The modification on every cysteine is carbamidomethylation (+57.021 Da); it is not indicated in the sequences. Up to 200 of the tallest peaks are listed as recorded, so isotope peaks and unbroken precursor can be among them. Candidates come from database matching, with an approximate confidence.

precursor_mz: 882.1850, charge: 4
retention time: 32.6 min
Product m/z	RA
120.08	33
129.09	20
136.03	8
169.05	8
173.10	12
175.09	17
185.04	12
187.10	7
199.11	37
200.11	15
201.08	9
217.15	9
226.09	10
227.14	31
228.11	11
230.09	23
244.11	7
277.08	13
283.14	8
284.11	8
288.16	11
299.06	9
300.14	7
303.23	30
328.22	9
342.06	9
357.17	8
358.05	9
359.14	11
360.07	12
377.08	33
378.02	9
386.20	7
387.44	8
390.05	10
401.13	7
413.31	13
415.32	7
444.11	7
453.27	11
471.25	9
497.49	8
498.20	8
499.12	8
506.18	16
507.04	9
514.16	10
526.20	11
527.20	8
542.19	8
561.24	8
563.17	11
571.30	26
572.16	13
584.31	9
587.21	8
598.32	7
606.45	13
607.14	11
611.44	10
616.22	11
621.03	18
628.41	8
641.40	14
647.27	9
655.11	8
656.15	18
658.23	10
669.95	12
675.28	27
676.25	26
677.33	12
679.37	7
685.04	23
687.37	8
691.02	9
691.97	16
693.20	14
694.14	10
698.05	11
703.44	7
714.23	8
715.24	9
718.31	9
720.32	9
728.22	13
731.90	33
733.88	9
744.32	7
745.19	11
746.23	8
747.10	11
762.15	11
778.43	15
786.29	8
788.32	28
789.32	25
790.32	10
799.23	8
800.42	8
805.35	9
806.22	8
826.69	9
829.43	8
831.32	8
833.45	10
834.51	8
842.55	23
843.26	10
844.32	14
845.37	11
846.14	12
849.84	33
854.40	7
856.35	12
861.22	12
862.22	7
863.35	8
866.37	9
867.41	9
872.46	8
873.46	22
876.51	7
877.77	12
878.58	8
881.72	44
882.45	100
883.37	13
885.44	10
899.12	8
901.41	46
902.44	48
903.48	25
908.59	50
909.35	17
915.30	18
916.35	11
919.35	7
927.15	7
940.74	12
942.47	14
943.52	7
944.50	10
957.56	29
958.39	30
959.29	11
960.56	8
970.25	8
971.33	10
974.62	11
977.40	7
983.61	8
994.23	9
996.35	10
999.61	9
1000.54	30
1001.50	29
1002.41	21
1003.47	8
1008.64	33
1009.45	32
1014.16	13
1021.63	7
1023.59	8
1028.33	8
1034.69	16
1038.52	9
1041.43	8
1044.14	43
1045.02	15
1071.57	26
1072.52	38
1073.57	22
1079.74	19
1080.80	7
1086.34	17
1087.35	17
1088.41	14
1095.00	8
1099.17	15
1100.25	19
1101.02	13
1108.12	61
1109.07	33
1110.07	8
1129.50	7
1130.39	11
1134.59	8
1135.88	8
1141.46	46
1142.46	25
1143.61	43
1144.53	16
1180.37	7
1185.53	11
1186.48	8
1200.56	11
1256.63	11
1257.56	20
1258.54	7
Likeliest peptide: ILADIKEADGDVAGAATVMEELQVETYGSMDKR
Probability correct: 99%
Modifications: none
Molecular formula: C149H245N39O55S2
Cleavages seen: 18 of 32
Protein match: GH11341p (Rpn5, Q9V3Z4)
Neutral mass: 3524.711 Da
Stretches of unproven order: A3-D4, K6-E7, D9-D11, T17-V18, M19-Q23, Y27-D31
Peak identities:
175.09,y1
303.23,y2
856.35,y7
957.56,y8
1086.34,y9
1185.53,y10
908.59,y15^2+
1008.64,y17^2+
1044.14,y18^2+
1079.74,y19^2+
1108.12,y20^2+
1143.61,y21^2+
915.30,y26^3+
227.14,b2
413.31,b4
526.20,b5
854.40,b8
1141.46,b11
571.30,b11^2+
621.03,b12^2+
685.04,b14^2+
199.11,a2
136.03,Imm-Y
1142.46,b11 M+1
1186.48,y10 M+1

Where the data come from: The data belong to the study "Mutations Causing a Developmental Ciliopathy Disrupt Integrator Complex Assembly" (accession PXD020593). The study's record names Drosophila melanogaster and Homo sapiens. The sample: strain: S2. Digestion: trypsin. Spectra from Orbitrap Fusion. Expect fragment mass errors of up to 0.5 m/z.